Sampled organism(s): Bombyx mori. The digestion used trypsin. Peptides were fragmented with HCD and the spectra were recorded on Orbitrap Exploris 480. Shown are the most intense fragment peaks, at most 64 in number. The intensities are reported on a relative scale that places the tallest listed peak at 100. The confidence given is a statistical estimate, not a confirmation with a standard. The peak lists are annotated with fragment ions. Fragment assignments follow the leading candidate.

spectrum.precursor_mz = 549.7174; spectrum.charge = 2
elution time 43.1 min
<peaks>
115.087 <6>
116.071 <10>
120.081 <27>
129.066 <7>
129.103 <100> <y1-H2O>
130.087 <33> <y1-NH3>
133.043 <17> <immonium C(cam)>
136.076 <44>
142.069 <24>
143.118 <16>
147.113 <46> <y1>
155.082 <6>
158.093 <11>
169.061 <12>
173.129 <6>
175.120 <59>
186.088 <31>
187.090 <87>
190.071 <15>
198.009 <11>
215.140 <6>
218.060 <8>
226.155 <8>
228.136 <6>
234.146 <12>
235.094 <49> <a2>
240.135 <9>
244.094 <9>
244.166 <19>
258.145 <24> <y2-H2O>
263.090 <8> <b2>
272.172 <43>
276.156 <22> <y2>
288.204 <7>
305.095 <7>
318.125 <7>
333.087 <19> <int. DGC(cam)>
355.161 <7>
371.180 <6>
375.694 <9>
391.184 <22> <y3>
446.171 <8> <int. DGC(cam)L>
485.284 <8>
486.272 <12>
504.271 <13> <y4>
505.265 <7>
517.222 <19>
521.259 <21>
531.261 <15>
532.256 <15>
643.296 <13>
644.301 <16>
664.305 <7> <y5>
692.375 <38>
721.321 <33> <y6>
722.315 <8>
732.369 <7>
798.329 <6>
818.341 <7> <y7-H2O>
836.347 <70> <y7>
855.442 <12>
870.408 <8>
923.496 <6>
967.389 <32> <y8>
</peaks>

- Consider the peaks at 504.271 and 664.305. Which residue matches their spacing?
  Here the gap is 160.034, a match for cysteine (C) with carbamidomethylation with its residue mass of 160.031.

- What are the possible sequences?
  MMDGC(cam)LDEK - very high

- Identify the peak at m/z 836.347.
  Ion: y7. m/z: 836.347. Corresponds to the last 7 residues (DGCLDEK), charge 1+.

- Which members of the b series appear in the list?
  b2.

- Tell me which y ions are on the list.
  y1, y2, y3, y4, y5, y6, y7 and y8.